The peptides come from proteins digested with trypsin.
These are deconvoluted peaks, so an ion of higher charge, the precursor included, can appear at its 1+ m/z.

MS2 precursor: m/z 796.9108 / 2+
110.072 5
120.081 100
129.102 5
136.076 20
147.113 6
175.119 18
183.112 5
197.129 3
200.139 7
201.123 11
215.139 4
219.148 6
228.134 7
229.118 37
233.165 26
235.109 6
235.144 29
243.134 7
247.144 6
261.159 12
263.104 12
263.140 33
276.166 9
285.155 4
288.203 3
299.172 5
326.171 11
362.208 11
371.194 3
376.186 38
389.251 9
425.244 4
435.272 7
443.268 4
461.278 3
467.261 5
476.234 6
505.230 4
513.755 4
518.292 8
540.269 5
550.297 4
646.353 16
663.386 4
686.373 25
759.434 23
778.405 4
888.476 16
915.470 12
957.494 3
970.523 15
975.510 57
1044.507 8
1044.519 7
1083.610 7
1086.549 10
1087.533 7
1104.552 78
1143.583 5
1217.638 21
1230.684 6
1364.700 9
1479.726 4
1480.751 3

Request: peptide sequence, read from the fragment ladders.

Precursor: m/z 796.9108; charge: 2+; neutral mass: 1591.807 Da.

y series from the C-terminal end, starting value H2O + H+ (19.018):
y1 175.119: +156.101 = R
y2 276.166: +101.047 = T
y3 389.251: +113.085 = L/I
y4 518.292: +129.041 = E
y5 646.353: +128.061 = Q
y6 759.434: +113.081 = L/I
y7 888.476: +129.042 = E
y8 975.510: +87.034 = S
y9 1104.552: +129.042 = E
y10 1217.638: +113.086 = L/I
y11 1364.700: +147.062 = F
y12 1479.726: +115.026 = D
Step from the final y ion to the whole peptide (MH+): 113.09 = L/I

b ladder as read from the N-terminus, with a proton (1.007) as the base:
b2 229.118: +228.111 = a gap that may be D + L/I, or E + V, or M + P (this step gives no order)
b3 376.186: +147.068 = F

The matching sequence is IDFIESEIQEITR, which has a calculated mass of 1591.809 Da. The steps do not tell L from I, so the letters chosen there are not shown by the ladders.

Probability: 99%
Annotated peaks:
| m/z | ion |
|---|---|
| 120.081 | immonium F |
| 175.119 | y1 |
| 197.129 | int(IT-H2O) |
| 201.123 | a2 |
| 215.139 | int(IT) |
| 229.118 | b2 |
| 233.165 | int(FI-CO) |
| 235.109 | int(DF-CO) |
| 243.134 | int(IE) |
| 261.159 | int(FI) |
| 263.104 | int(DF) |
| 276.166 | y2 |
| 371.194 | int(EIQ) |
| 376.186 | b3 |
| 389.251 | y3 |
| 505.230 | int(DFIE) |
| 518.292 | y4 |
| 646.353 | y5 |
| 759.434 | y6 |
| 888.476 | y7 |
| 957.494 | y8-H2O |
| 975.510 | y8 |
| 1086.549 | y9-H2O |
| 1087.533 | y9-NH3 |
| 1104.552 | y9 |
| 1217.638 | y10 |
| 1364.700 | y11 |
| 1479.726 | y12 |